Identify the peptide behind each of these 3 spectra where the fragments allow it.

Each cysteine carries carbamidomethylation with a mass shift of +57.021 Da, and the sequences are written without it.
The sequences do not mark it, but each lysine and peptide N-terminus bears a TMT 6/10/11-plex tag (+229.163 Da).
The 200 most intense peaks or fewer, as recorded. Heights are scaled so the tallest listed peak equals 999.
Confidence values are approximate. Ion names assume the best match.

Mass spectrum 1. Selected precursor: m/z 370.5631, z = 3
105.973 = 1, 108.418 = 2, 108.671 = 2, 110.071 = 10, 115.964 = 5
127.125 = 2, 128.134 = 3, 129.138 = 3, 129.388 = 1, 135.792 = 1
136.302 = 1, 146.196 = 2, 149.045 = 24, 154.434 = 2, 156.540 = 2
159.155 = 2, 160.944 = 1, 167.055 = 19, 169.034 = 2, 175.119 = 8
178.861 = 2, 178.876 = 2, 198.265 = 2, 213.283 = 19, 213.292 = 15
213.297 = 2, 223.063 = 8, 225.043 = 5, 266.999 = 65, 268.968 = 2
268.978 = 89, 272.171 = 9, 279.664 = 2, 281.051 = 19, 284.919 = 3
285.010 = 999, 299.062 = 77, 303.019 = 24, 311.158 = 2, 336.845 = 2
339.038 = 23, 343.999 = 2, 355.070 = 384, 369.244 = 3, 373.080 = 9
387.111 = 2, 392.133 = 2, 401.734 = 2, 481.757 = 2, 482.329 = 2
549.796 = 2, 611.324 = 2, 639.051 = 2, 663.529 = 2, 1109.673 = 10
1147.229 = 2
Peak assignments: -
Suggested sequence: none found

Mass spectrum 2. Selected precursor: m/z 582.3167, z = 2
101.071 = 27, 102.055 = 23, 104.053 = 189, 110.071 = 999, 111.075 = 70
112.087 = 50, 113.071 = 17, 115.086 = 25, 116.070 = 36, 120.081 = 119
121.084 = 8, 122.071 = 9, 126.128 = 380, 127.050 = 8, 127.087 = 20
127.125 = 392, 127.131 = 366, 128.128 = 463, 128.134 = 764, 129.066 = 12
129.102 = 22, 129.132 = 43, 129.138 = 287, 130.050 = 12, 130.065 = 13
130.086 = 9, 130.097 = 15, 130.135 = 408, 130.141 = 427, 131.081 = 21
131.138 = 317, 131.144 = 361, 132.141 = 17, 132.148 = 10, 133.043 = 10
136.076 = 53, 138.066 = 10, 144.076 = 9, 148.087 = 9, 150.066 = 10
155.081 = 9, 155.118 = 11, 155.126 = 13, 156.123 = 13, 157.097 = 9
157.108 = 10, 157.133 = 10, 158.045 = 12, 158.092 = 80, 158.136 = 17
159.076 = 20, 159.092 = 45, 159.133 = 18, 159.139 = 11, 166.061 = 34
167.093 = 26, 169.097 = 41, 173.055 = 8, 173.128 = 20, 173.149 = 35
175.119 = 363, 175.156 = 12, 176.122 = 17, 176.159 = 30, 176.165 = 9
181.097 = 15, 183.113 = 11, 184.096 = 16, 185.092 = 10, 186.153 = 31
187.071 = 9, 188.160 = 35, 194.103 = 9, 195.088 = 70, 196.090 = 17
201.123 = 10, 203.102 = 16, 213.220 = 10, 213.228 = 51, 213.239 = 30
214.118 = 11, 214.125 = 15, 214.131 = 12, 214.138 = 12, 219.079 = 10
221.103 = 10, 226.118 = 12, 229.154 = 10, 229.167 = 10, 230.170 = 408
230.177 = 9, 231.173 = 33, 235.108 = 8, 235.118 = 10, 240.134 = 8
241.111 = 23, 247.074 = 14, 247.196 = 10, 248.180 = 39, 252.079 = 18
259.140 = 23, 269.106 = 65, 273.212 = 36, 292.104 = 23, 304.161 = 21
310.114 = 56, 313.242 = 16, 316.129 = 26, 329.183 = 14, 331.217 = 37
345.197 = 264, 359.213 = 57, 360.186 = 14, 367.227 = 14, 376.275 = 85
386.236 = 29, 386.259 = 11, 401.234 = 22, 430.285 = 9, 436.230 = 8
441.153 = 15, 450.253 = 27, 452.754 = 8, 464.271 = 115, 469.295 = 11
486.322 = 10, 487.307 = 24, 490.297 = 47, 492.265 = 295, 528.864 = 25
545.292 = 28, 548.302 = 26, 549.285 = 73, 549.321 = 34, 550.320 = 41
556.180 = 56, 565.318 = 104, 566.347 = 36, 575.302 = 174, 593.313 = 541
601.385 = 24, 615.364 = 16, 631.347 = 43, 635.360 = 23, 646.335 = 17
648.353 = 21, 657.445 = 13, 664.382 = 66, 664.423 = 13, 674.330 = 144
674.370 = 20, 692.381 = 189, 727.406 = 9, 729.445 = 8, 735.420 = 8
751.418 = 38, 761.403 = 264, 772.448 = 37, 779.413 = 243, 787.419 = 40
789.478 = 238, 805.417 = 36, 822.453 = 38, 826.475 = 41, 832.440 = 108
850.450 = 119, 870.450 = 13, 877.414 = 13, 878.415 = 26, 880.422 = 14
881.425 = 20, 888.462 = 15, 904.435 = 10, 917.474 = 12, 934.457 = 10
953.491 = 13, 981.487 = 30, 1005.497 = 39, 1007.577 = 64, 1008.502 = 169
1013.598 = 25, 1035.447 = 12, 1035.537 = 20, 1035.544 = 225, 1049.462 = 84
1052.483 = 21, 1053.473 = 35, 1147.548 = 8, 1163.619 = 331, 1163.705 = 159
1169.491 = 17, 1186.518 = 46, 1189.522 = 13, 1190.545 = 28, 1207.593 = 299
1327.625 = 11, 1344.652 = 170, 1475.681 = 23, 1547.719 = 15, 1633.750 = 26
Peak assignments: -
Suggested sequence: unknown

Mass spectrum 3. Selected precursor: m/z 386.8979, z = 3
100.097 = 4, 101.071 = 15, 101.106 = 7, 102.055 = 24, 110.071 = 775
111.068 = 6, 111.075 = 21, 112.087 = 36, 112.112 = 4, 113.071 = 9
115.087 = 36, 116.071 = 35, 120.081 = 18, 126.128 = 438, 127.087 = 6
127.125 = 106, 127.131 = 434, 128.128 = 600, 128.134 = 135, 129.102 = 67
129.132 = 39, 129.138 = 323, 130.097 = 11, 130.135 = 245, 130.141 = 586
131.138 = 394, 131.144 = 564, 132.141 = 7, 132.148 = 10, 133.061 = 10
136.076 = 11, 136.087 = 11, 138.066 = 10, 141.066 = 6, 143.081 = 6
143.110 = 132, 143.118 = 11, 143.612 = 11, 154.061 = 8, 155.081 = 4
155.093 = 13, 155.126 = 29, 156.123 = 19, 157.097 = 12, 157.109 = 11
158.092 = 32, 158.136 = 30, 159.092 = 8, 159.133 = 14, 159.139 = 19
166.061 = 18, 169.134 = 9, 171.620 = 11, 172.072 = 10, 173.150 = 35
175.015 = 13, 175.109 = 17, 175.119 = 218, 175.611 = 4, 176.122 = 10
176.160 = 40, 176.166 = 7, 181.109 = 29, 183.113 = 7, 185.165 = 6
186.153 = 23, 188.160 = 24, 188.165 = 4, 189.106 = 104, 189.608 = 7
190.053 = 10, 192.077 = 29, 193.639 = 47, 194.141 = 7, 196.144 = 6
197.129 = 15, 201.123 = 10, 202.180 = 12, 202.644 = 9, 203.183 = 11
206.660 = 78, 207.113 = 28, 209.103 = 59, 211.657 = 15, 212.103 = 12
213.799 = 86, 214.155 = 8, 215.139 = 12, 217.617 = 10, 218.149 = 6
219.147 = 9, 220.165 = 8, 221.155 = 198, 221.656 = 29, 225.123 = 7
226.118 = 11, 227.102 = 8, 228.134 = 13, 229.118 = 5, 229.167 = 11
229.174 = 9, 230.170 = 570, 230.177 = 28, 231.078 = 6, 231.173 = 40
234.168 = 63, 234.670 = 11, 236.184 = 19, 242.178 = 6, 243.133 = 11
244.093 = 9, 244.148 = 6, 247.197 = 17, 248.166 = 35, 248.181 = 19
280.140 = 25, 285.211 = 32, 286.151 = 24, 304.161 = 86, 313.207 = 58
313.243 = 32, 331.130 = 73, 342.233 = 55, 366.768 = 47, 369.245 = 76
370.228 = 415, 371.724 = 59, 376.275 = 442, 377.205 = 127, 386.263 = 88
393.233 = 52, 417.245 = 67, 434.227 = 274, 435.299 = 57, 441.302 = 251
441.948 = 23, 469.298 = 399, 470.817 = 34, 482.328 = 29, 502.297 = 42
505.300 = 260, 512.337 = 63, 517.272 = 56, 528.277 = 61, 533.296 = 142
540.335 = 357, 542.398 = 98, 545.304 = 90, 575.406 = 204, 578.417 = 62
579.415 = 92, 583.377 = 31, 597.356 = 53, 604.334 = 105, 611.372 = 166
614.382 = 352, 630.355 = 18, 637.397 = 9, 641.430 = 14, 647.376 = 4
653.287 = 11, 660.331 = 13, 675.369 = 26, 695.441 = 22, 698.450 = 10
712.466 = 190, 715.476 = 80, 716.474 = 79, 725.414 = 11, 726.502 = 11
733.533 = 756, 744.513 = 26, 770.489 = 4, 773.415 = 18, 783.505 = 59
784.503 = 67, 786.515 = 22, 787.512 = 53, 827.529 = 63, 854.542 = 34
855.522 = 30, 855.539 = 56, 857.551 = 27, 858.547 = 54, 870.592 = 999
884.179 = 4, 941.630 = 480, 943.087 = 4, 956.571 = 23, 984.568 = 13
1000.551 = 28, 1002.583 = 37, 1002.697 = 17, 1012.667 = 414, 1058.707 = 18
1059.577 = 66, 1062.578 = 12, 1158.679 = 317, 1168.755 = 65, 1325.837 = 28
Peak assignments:
175.119	y1+
304.161	y2+
417.245	y3+
545.304	y4+
660.331	y5+
773.415	y6+
193.639	b1++
614.382	b3+
371.724	b4++
855.522	b5+
984.568	b6+
157.109	y1-H2O+
158.092	y1-NH3+
286.151	y2-H2O+
528.277	y4-NH3+
482.328	b2-NH3+
597.356	b3-NH3+
725.414	b4-NH3+
827.529	a5+
956.571	a6+
1158.679	parent+
101.071	imm. Q
102.055	imm. E
112.087	imm. R-NH3
230.170	tag ion
126.128	tag reporter
127.125	tag reporter
127.131	tag reporter
128.128	tag reporter
128.134	tag reporter
129.132	tag reporter
129.138	tag reporter
130.135	tag reporter
130.141	tag reporter
131.138	tag reporter
131.144	tag reporter
132.141	tag reporter iso1
132.148	tag reporter iso1
176.122	y1+ iso1
194.141	b1++ iso1
231.173	tag ion iso1
Suggested sequence: RLDQLER
Chance of being right: 70%

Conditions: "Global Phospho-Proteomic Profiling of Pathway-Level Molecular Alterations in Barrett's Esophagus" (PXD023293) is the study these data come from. Sample from Homo sapiens. The peptides come from proteins digested with trypsin. MS/MS acquired on Q Exactive HF-X. Multiply charged fragments may be listed at their singly charged m/z, since the data were charge-deconvoluted.